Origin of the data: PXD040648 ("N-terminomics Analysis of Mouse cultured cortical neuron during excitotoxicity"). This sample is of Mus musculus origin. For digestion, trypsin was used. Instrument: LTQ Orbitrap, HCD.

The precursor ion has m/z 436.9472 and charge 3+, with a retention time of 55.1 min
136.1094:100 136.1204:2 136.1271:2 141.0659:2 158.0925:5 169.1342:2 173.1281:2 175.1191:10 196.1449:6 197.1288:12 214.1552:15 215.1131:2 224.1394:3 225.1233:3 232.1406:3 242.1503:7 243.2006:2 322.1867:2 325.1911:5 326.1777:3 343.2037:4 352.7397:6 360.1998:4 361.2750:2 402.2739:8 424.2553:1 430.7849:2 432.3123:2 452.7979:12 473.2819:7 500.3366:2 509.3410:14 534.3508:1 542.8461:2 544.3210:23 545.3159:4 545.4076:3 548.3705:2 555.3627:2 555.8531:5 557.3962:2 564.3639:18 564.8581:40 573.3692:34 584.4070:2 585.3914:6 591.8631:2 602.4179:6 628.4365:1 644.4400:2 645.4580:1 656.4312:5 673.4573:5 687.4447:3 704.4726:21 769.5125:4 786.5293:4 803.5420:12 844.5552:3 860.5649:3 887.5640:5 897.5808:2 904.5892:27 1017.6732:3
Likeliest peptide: (me2+4)-MQLTVK(me2+4)ALQGR
Reliability: 0.90
Next best: n/a
Modifications: a deuterated dimethyl label on the N-terminus and a deuterated dimethyl label on K6
Formula: C57H97[2H]8N17O15S
Mass error: -0.1 ppm
Observed mass: 1307.820 Da
Order not fixed by the main ion series: none
Annotation:
a1+: 136.1094
y10-NH3++: 564.8581
y10++: 573.3692
y8+: 904.5892
y5+: 544.3210
y6+: 704.4726
y10-H2O++: 564.3639
QL-CO internal: 214.1552
y9++: 509.3410
y8++: 452.7979
y7+: 803.5420
y1+: 175.1191
y7++: 402.2739
QL internal: 242.1503
y4+: 473.2819
y6++: 352.7397
y8-NH3+: 887.5640
y1-NH3+: 158.0925
y3+: 360.1998
y9+: 1017.6732
y6-NH3+: 687.4447
y2+: 232.1406
TVK(me2+4)A internal: 432.3123
y9-H2O++: 500.3366
TVK(me2+4) internal: 361.2750
y2-NH3+: 215.1131